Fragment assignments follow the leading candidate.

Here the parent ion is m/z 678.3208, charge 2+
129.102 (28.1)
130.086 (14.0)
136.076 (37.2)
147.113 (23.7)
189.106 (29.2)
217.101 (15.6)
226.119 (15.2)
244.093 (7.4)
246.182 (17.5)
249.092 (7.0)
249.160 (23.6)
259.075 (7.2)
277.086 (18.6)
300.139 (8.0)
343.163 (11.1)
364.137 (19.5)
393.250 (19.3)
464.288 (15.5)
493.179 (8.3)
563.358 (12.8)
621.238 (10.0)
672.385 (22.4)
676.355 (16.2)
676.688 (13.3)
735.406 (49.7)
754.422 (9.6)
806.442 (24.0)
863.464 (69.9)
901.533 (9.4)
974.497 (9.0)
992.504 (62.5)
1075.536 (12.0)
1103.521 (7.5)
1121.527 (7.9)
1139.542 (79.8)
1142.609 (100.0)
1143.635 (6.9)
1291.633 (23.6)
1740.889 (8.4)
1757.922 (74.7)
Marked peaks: 129.10 [y1-H2O] | 130.09 [y1-NH3] | 147.11 [y1] | 189.11 [a2] | 217.10 [b2] | 244.09 [int. AGD] | 246.18 [y2] | 249.09 [int. M(ox)E-CO] | 259.08 [int. M(ox)E-H2O] | 277.09 [int. M(ox)E] | 300.14 [b3-CH4SO] | 343.16 [int. AGDV] | 364.14 [b3] | 393.25 [y3] | 464.29 [y4] | 493.18 [b4] | 563.36 [y5] | 621.24 [b6] | 735.41 [y7] | 806.44 [y8] | 863.46 [y9] | 974.50 [y10-H2O] | 992.50 [y10] | 1121.53 [y11-H2O] | 1139.54 [y11]
Leading candidate: CLM(ox)EGAGDVAFVK (0.99)
Modifications: oxidation on M3; Formula: C58H94N14O19S2; Precursor mass error: +0.7 ppm; Share of listed intensity explained: 60%; Bond coverage: 10 of 12

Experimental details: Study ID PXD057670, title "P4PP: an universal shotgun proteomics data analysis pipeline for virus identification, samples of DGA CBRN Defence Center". Conditions of this sample: strain: Vero; material: cell culture supernatant; extract: SP3 bead-based trypsin digest. The digestion used trypsin. The data come from Q Exactive.